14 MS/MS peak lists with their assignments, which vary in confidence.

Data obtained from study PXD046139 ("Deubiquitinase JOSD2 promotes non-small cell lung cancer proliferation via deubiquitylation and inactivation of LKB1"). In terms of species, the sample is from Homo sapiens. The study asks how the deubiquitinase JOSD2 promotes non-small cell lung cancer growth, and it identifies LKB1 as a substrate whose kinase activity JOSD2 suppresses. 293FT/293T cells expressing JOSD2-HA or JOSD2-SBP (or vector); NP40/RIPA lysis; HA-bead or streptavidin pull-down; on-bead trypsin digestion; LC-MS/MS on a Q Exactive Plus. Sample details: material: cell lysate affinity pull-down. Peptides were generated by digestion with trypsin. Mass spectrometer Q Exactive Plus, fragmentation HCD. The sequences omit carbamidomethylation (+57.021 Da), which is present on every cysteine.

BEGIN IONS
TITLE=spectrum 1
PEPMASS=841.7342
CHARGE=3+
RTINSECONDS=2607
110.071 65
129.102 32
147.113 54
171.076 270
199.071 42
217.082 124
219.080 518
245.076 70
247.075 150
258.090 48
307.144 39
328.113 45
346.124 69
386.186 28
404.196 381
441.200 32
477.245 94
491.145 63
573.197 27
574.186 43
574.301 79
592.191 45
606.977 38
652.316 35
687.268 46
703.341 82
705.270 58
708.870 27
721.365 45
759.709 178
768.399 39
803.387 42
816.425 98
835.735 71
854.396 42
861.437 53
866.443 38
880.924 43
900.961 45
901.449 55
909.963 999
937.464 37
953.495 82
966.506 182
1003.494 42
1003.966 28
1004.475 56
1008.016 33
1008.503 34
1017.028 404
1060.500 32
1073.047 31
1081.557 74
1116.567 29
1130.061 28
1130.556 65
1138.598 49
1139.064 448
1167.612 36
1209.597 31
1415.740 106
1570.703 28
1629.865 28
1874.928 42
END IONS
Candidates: {"DMN[+0.9840]ETLPGERPDTIHLEGLPCK": "confident, 98%"}
Error: +1.0 ppm; Bonds covered: 17 of 21
Marked peaks: 147.113: y1 +K; 307.144: y2 +C; 404.196: y3 +P; 574.301: y5 +GL; 703.341: y6 +E; 816.425: y7 +L; 953.495: y8 +H; 477.245: y8++; 1167.612: y10 +TI; 768.399: y13++ +RPD; 861.437: y15++ +GE; 909.963: y16++ +P; 966.506: y17++ +L; 1017.028: y18++ +T; 1081.557: y19++ +E; 721.365: y19+++; 1139.064: y20++ +N[+0.9840]; 759.709: y20+++; 803.387: y21+++ +M; 247.075: b2 +DM; 491.145: b4 +N[+0.9840]E; 592.191: b5 +T; 705.270: b6 +L; 1570.703: b14; 854.396: b15++ +H; 1003.966: b18++ +LEG; 1060.500: b19++ +L; 129.102: y1-H2O; 386.186: y3-H2O; 900.961: y16-H2O++; 901.449: y16-NH3++; 1008.016: y18-H2O++; 1008.503: y18-NH3++; 1073.047: y19-NH3++; 1130.061: y20-H2O++; 1130.556: y20-NH3++; 574.186: b5-H2O; 687.268: b6-H2O; 219.080: a2; 835.735: p-H2O+++; 199.071: internal DT-H2O; 217.082: internal DT; 245.076: internal N[+0.9840]E; 258.090: internal PC; 328.113: internal N[+0.9840]ET-H2O; 346.124: internal N[+0.9840]ET; 110.071: imm(H); 1004.475: b18++ M+1

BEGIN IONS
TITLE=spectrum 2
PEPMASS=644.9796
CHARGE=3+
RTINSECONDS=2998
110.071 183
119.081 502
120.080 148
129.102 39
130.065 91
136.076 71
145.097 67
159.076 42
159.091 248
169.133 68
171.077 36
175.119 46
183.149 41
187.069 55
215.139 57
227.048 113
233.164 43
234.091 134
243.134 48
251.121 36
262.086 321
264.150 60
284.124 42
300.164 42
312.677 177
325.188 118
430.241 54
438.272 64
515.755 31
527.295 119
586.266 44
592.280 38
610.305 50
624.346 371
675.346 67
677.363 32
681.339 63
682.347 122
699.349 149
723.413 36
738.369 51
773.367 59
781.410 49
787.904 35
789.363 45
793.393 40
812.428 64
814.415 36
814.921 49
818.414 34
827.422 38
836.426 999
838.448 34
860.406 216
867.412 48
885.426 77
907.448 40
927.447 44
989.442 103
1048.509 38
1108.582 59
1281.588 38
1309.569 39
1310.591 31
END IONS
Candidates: {"TCPVQLWVDSTPPPGTR plus a sodium ion in place of a proton (+21.982 Da), site not determined": "probable, 90%"}
Marked peaks: 175.119: y1 +R; 430.241: y4 +PGT; 527.295: y5 +P; 264.150: y5++; 624.346: y6 +P; 312.677: y6++; 812.428: y8 +ST; 1048.509: y10 +VD[+21.9819]; 738.369: y13++ +QLW; 787.904: y14++ +V; 836.426: y15++ +P; 262.086: b2 +TC; 586.266: b5 +PVQ; 699.349: b6 +L; 885.426: b7 +W; 1309.569: b11; 515.755: y10-H2O++; 827.422: y15-H2O++; 907.448: y16-H2O++; 681.339: b6-H2O; 867.412: b7-H2O; 234.091: a2; 1281.588: a11; 159.076: internal GT; 325.188: internal PVQ; 438.272: internal PVQL; 159.091: imm(W)

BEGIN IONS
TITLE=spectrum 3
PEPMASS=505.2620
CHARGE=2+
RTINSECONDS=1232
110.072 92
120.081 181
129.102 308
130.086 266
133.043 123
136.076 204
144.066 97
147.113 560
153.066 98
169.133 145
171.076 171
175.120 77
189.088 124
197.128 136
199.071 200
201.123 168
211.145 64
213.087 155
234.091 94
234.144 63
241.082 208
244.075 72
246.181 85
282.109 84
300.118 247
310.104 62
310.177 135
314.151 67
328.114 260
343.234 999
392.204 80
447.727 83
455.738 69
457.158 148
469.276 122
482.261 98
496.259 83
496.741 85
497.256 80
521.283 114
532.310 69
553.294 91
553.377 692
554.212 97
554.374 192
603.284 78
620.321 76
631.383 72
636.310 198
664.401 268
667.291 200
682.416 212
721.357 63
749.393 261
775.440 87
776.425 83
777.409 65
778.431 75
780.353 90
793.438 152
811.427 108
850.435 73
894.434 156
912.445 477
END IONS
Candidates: {"DTE[-18.0106]EPLPVK": "likely, 70%", "DT[-18.0106]EEPLPVK": "unlikely, 10%", "D[-18.0106]TEEPLPVK": "unlikely, 5%", "none of these": "unlikely, 15%"}
The site of the modification is ambiguous.
Marked peaks (best match): 147.113: y1 +K; 246.181: y2 +V; 343.234: y3 +P; 553.377: y5 +PL; 682.416: y6 +E; 793.438: y7 +E[-18.0106]; 328.114: b3 +DTE[-18.0106]; 457.158: b4 +E; 554.212: b5 +P; 667.291: b6 +L; 129.102: y1-H2O; 130.086: y1-NH3; 664.401: y6-H2O; 775.440: y7-H2O; 776.425: y7-NH3; 199.071: b2-H2O; 310.104: b3-H2O; 189.088: a2; 300.118: a3; 496.259: p-H2O++; 496.741: p-NH3++; 169.133: internal PV-CO; 197.128: internal PV; 211.145: internal PL; 213.087: internal TE[-18.0106]; 241.082: internal E[-18.0106]E

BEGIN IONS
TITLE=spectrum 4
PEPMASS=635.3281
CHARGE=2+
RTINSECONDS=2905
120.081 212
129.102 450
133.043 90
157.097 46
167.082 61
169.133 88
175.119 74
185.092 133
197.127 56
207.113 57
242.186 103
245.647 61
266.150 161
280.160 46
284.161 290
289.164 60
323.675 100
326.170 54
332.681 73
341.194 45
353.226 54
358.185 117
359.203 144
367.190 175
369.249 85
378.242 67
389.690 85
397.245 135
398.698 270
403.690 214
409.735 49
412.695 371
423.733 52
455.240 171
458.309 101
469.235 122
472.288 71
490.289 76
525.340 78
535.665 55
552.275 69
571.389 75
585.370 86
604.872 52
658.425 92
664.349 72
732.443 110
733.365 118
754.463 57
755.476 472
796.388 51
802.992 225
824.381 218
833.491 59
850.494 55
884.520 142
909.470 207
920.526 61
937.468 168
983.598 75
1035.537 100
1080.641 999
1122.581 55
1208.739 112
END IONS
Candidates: {"FSDSTFLLPSR": "probable, 90%"}
Error: +1.2 ppm; Bonds covered: 9 of 10
Marked peaks: 175.119: y1 +R; 359.203: y3 +PS; 472.288: y4 +L; 585.370: y5 +L; 732.443: y6 +F; 833.491: y7 +T; 920.526: y8 +S; 1035.537: y9 +D; 1122.581: y10 +S; 341.194: y3-H2O; 207.113: a2; 120.081: imm(F)

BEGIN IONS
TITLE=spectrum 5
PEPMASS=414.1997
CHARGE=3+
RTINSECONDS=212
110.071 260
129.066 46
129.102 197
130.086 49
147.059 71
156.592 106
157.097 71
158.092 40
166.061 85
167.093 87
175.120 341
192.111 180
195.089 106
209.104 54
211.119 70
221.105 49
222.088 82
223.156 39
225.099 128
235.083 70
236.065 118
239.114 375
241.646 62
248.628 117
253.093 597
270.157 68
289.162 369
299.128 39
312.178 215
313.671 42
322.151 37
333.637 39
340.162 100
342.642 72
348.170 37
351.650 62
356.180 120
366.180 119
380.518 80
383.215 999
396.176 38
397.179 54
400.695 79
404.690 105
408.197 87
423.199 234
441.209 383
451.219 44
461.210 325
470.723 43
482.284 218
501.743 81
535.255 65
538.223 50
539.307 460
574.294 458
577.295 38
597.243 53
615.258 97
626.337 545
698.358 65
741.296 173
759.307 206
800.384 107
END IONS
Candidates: no reliable match

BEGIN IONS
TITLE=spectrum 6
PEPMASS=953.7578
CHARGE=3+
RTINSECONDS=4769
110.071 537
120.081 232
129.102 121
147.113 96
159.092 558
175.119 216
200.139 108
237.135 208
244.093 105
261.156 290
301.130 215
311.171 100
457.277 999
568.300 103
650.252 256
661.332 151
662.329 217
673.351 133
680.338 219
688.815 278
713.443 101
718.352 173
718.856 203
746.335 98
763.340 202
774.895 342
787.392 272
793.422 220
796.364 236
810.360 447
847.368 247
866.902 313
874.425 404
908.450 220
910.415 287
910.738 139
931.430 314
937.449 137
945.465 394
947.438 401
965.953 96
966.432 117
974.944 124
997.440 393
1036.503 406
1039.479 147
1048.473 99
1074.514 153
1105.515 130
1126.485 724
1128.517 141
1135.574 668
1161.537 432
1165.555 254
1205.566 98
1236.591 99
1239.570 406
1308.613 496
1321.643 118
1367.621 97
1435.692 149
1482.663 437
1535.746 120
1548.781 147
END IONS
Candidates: {"ERDLFFELDAMDHLESFIAECDR picked at isotope +1": "probable, 90%"}
Bonds covered: 13 of 22
Marked peaks: 175.119: y1 +R; 650.252: y5; 763.340: y6 +I; 910.415: y7 +F; 997.440: y8 +S; 1126.485: y9 +E; 1239.570: y10 +L; 688.815: y11++ +H; 746.335: y12++ +D; 847.368: y14++ +AM; 661.332: b5; 937.449: b7 +FE; 1165.555: b9 +LD; 1236.591: b10 +A; 1367.621: b11 +M; 1482.663: b12 +D; 810.360: b13++ +H; 866.902: b14++ +L; 931.430: b15++ +E; 974.944: b16++ +S; 1048.473: b17++ +F; 965.953: b16-H2O++; 966.432: b16-NH3++; 1039.479: b17-H2O++; 947.438: p-H2O+++; 110.071: imm(H); 120.081: imm(F)

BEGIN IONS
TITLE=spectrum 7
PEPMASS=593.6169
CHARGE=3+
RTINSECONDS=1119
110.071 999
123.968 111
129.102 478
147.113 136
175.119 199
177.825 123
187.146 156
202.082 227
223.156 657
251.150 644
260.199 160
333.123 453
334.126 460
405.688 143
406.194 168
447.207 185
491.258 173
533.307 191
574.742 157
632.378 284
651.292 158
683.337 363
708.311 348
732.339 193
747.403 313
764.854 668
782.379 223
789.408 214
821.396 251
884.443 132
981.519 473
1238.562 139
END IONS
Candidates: {"HLLNCCPHDVLSGTR": "confident, 99%"}
Error: -3.6 ppm; Bonds covered: 10 of 14; Termini: one end was not made by the enzyme
Marked peaks: 175.119: y1 +R; 533.307: y5; 632.378: y6 +V; 747.403: y7 +D; 884.443: y8 +H; 981.519: y9 +P; 491.258: y9++; 651.292: y11++ +CC; 708.311: y12++ +N; 764.854: y13++ +L; 821.396: y14++ +L; 251.150: b2 +HL; 223.156: a2; 110.071: imm(H)

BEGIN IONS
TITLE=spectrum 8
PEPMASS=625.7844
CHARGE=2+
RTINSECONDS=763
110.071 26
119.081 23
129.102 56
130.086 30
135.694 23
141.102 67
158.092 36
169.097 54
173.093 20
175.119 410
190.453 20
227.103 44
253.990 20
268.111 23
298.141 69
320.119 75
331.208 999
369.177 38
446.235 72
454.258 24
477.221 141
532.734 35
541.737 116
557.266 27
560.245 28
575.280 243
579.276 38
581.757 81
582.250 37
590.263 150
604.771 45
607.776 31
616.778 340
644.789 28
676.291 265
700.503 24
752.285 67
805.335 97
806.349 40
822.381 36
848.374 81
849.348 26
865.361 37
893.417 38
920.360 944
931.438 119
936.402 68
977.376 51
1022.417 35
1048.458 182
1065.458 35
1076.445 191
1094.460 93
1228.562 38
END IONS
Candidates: {"APEALGDEDGVR plus a sodium ion in place of a proton (+21.982 Da), site not determined": "probable, 90%"}
Marked peaks: 175.119: y1 +R; 331.208: y3 +GV; 446.235: y4 +D; 575.280: y5 +E; 477.221: y9++; 541.737: y10++ +E; 590.263: y11++ +P; 169.097: b2 +AP; 298.141: b3 +E; 369.177: b4 +A; 676.291: b7 +LGD[+21.9819]; 805.335: b8 +E; 920.360: b9 +D; 977.376: b10 +G; 1076.445: b11 +V; 158.092: y1-NH3; 557.266: y5-H2O; 752.285: y7-NH3; 865.361: y8-NH3; 936.402: y9-NH3; 1065.458: y10-NH3; 532.734: y10-H2O++; 581.757: y11-NH3++; 141.102: a2; 1048.458: a11; 616.778: p-H2O++; 227.103: internal PE

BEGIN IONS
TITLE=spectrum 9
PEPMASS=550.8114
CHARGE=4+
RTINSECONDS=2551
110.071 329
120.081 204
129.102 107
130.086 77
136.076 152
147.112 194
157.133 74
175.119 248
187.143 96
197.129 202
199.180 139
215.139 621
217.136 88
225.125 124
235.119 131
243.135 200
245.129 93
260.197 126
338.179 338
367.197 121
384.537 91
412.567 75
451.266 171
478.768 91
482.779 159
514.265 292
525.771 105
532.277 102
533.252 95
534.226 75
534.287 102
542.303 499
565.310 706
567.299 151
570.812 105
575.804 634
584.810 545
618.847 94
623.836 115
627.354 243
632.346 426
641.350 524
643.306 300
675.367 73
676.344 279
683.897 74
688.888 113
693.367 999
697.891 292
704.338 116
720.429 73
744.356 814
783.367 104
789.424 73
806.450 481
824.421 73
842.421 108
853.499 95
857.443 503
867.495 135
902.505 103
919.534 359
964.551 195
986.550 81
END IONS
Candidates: {"LHNK[+14.0157]PTFSQTILIQNIYR": "likely, 75%", "none of these": "unlikely, 25%"}
Marked peaks: 175.119: y1 +R; 338.179: y2 +Y; 451.266: y3 +I; 565.310: y4 +N; 693.367: y5 +Q; 806.450: y6 +I; 919.534: y7 +L; 534.287: b9++; 584.810: b10++ +T; 641.350: b11++ +I; 697.891: b12++ +L; 676.344: y5-NH3; 789.424: y6-NH3; 902.505: y7-NH3; 525.771: b9-NH3++; 575.804: b10-H2O++; 632.346: b11-H2O++; 688.888: b12-H2O++; 187.143: internal TI-CO; 197.129: internal TI-H2O; 215.139: internal TI; 110.071: imm(H); 120.081: imm(F); 136.076: imm(Y)

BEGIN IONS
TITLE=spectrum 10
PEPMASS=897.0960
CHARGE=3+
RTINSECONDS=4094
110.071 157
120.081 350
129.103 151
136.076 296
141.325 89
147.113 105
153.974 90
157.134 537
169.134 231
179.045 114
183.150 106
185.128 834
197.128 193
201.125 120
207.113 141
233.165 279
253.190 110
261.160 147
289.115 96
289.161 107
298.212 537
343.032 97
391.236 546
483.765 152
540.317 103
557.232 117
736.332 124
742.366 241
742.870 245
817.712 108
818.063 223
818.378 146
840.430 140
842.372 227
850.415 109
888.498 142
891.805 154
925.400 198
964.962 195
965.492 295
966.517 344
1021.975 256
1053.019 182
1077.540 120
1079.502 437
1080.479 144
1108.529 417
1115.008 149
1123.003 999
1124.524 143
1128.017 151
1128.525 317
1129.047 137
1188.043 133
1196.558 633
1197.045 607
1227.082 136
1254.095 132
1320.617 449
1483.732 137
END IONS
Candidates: {"ALLFSN[+0.9840]NTQELHPDPFQTEDPFK": "likely, 80%", "ALLFSNN[+0.9840]TQELHPDPFQTEDPFK": "unlikely, 15%"}
The site of the modification is ambiguous.
Marked peaks (best match): 147.113: y1 +K; 391.236: y3 +PF; 1108.529: y9; 1320.617: y11 +PD; 850.415: y14++ +ELH; 964.962: y16++ +TQ; 1021.975: y17++ +N; 1079.502: y18++ +N[+0.9840]; 1123.003: y19++ +S; 1196.558: y20++ +F; 185.128: b2 +AL; 298.212: b3 +L; 129.103: y1-H2O; 1188.043: y20-NH3++; 157.134: a2; 233.165: internal LF-CO; 261.160: internal LF; 110.071: imm(H); 120.081: imm(F)

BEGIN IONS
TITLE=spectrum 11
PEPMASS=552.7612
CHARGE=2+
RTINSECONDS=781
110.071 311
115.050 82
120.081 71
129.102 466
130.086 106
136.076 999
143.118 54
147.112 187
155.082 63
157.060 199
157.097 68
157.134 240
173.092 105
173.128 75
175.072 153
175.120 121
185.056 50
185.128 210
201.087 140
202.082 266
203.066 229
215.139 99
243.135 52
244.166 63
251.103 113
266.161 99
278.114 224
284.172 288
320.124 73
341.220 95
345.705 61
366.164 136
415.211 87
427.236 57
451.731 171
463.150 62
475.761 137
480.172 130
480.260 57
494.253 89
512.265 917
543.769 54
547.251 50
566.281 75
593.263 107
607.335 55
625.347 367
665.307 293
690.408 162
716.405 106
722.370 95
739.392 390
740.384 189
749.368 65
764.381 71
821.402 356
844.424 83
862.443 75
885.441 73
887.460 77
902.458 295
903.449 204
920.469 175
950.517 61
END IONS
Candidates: {"SN[+0.9840]YNLPMHK": "probable, 95%"}
Error: +0.8 ppm; Bonds covered: 7 of 8
Marked peaks: 147.112: y1 +K; 284.172: y2 +H; 415.211: y3 +M; 512.265: y4 +P; 625.347: y5 +L; 739.392: y6 +N; 902.458: y7 +Y; 451.731: y7++; 203.066: b2 +SN[+0.9840]; 480.172: b4 +YN; 129.102: y1-H2O; 130.086: y1-NH3; 266.161: y2-H2O; 494.253: y4-H2O; 722.370: y6-NH3; 185.056: b2-H2O; 463.150: b4-NH3; 175.072: a2; 278.114: internal YN; 110.071: imm(H); 136.076: imm(Y)

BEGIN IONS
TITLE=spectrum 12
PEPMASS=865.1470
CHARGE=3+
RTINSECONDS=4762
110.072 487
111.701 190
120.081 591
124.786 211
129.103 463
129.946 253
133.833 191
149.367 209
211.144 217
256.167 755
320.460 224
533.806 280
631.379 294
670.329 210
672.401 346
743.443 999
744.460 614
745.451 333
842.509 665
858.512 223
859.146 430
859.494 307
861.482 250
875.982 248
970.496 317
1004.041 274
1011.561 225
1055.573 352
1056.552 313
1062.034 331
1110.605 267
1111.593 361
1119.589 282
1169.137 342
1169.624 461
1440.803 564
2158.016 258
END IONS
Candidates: {"GVVVQGLSFHQPASAEQLLEILTR picked at isotope +1": "probable, 90%"}
Bonds covered: 5 of 23
Marked peaks: 631.379: y5; 744.460: y6 +L; 1440.803: y13; 1055.573: y19++; 1169.137: y21++ +VQ; 256.167: b3 +GVV; 1110.605: y20-H2O++; 129.103: a2; 110.072: imm(H); 120.081: imm(F)

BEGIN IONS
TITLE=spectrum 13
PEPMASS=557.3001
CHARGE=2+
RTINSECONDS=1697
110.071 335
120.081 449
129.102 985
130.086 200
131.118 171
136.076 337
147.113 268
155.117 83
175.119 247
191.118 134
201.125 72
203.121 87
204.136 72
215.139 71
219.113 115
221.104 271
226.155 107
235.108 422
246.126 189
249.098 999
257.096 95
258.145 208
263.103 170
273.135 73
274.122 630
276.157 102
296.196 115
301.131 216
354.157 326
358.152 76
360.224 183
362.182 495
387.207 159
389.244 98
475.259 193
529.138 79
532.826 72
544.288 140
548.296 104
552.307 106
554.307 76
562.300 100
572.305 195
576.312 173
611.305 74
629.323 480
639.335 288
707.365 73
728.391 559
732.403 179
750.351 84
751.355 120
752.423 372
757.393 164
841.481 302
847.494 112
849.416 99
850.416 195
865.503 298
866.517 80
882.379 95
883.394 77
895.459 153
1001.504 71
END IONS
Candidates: {"[-18.0106]-EHLLSYLEK": "likely, 75%", "none of these": "unlikely, 25%"}
Marked peaks: 147.113: y1 +K; 276.157: y2 +E; 389.244: y3 +L; 552.307: y4 +Y; 639.335: y5 +S; 752.423: y6 +L; 865.503: y7 +L; 249.098: b2 +[-18.0106]-EH; 362.182: b3 +L; 475.259: b4 +L; 562.300: b5 +S; 129.102: y1-H2O; 130.086: y1-NH3; 258.145: y2-H2O; 847.494: y7-H2O; 544.288: b5-H2O; 221.104: a2; 548.296: p-H2O++; 110.071: imm(H); 136.076: imm(Y)

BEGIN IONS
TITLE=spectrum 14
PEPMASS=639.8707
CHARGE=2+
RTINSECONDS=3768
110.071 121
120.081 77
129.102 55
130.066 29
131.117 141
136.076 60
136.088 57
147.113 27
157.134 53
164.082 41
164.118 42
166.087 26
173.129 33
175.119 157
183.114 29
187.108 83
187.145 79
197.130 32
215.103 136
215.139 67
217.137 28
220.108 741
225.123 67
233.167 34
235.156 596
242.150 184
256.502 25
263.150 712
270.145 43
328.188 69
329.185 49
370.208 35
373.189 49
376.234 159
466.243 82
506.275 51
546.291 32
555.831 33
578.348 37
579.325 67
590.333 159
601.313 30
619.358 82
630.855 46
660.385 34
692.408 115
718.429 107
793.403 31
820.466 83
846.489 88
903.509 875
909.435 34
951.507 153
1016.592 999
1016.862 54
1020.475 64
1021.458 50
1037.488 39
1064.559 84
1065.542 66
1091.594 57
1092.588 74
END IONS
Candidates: {"[+26.0157]-VHIGQVIMSIR": "possible, 60%", "none of these": "possible, 40%"}
Marked peaks: 175.119: y1 +R; 506.275: y4 +MSI; 619.358: y5 +I; 718.429: y6 +V; 846.489: y7 +Q; 903.509: y8 +G; 1016.592: y9 +I; 263.150: b2 +[+26.0157]-VH; 376.234: b3 +I; 660.385: b6 +GQV; 235.156: a2; 110.071: imm(H)